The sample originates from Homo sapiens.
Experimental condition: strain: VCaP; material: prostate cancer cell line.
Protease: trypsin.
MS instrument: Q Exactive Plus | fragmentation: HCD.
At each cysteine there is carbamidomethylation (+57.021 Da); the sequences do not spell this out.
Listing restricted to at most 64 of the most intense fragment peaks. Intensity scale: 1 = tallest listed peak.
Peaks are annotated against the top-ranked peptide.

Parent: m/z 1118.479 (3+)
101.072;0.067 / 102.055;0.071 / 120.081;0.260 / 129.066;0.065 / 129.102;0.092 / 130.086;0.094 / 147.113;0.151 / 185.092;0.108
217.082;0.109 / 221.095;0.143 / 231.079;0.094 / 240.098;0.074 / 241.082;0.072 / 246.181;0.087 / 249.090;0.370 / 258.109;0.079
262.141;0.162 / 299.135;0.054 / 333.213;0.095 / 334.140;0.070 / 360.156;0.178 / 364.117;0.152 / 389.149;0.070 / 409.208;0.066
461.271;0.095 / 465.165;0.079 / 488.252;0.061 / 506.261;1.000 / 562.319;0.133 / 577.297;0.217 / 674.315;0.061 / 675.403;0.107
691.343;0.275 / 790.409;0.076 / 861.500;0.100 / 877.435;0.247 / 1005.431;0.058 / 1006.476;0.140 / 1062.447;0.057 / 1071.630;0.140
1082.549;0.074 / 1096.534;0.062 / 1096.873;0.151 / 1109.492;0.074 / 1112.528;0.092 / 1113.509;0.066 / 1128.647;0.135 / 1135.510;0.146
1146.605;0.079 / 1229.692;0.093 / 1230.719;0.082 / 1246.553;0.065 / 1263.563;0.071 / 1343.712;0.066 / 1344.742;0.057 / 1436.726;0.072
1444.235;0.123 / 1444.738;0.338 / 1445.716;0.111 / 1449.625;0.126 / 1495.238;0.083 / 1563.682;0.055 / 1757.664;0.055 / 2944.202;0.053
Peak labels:
  506.261 y(4)
  249.090 b(2)
  691.343 y(6)
  120.081 imm(F)
  877.435 y(8)
  577.297 y(5)
  360.156 int PFD
  262.141 y(2)
  147.113 y(1)
  1135.510 y(10)
  221.095 a(2)
  1006.476 y(9)
  1449.625 y(13)
  217.082 int ES
  185.092 b(2)-CH4SO
  231.079 b(2)-H2O
  130.086 y(1)-NH3
  129.102 y(1)-H2O
  258.109 int EQ
  790.409 y(7)
  240.098 int EQ-H2O
  102.055 imm(E)
  1263.563 y(11)
  334.140 int EFG
  389.149 b(4)-H2O
  101.072 imm(Q)
  409.208 y(3)
  1246.553 y(11)-NH3
  674.315 y(6)-NH3
  488.252 y(4)-H2O
Candidates:
  M(ox)TSAFIDHFGFNDEEFGEQEESVNAPFDK: good, 90%
Mods: oxidation on M1
Bonds covered: 13 of 28
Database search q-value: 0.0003
Neutral mass: 3352.415 Da
Order taken from the database: M1-T2, S3-F16, G17-E18